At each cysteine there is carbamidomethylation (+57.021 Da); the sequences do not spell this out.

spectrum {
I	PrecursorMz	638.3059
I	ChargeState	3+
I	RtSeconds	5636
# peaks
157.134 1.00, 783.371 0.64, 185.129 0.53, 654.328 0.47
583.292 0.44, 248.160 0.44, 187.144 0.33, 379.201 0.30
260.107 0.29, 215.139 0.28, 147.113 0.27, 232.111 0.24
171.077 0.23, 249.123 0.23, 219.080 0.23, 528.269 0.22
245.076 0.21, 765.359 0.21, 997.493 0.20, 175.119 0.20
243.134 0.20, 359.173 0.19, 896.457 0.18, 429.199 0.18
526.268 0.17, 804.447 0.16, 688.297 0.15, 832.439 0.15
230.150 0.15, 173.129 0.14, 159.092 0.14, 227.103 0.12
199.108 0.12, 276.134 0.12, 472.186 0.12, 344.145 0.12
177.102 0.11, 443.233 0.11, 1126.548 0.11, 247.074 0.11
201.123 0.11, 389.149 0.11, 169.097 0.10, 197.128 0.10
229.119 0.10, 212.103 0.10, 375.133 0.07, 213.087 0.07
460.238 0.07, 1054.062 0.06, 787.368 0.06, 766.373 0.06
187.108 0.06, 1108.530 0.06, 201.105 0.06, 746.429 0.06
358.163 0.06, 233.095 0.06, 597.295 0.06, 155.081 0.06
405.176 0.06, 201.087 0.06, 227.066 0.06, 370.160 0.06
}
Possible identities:
- ALEDVCVETIEAGFMTK (prob. 99%)
Mods: only the fixed ones; Molecular formula: C82H133N19O29S2; Precursor mass error: +0.0 ppm; Explained intensity: 72%; Bond coverage: 13 of 16; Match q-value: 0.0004; Protein: isocitrate dehydrogenase (NADP(+)) (IDH1, A0A9L0TM63); Residues: 585-601; Observed mass: 1911.896 Da
Matched peaks:
ion	m/z
y1	147.113
y2	248.160
y3	379.201
y4	526.268
y5	583.292
y6	654.328
y7	783.371
y8	896.457
y10	1126.548
b2	185.129
b4	429.199
b5	528.269
b6	688.297
b7	787.368
y2-H2O	230.150
y7-H2O	765.359
y10-H2O	1108.530
a2	157.134
internal TI-CO	187.144
internal TI-H2O	197.128
internal EA	201.087
internal VE-CO	201.123
internal TI	215.139
internal ED-H2O	227.066
internal VE	229.119
internal VC-CO	232.111
internal MT	233.095
internal LE	243.134
internal ED	245.076
internal VC	260.107
internal AGF	276.134
internal EDV	344.145
internal LED	358.163
internal VCV	359.173
internal DVC	375.133
internal CVE	389.149
internal EAGF	405.176

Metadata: The material is from Equus caballus. Enzyme used for proteolysis: trypsin. Fragmentation | HCD.